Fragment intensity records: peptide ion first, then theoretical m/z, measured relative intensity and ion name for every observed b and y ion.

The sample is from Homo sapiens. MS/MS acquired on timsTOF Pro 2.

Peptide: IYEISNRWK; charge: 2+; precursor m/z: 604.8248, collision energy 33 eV
277.155	23	b_2
333.192	3	y_2
406.197	28	b_3
489.293	24	y_3
519.281	15	b_4
603.336	25	y_4
606.313	13	b_5
690.368	38	y_5
803.452	35	y_6
876.457	20	b_7
932.495	100	y_7
1062.537	13	b_8
1095.558	20	y_8

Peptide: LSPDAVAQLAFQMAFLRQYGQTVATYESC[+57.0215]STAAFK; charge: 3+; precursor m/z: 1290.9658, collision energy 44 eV
624.335	20	y_6
782.404	87	b_8
784.366	20	y_7
871.398	94	y_8
895.488	48	b_9
930.495	48	b_17(2+)
966.525	88	b_10
1163.504	54	y_10
1219.120	68	b_22(2+)
1264.551	79	y_11
1268.655	79	b_23(2+)
1304.173	95	b_24(2+)
1315.623	69	y_23(2+)
1335.589	100	y_12
1590.798	21	b_15

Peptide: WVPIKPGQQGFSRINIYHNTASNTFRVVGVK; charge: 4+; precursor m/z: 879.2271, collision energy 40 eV
286.155	100	b_2
624.387	98	b_5
765.413	54	y_14(2+)
1106.632	76	y_10
1177.669	49	y_11
1278.716	28	y_12

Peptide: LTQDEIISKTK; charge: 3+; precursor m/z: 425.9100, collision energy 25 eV
248.160	61	y_2
458.225	62	b_4
463.287	44	y_4
531.295	92	y_9(2+)
576.372	34	y_5
581.819	61	y_10(2+)
587.267	100	b_5
689.456	48	y_6
700.351	98	b_6
818.498	27	y_7
933.525	94	y_8

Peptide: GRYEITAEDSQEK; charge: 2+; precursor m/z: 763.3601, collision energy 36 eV
404.214	67	y_3
491.246	68	y_4
606.273	100	y_5
619.320	81	b_5
720.367	69	b_6
806.353	57	y_7
907.400	76	y_8
1122.506	86	b_10
1250.565	16	b_11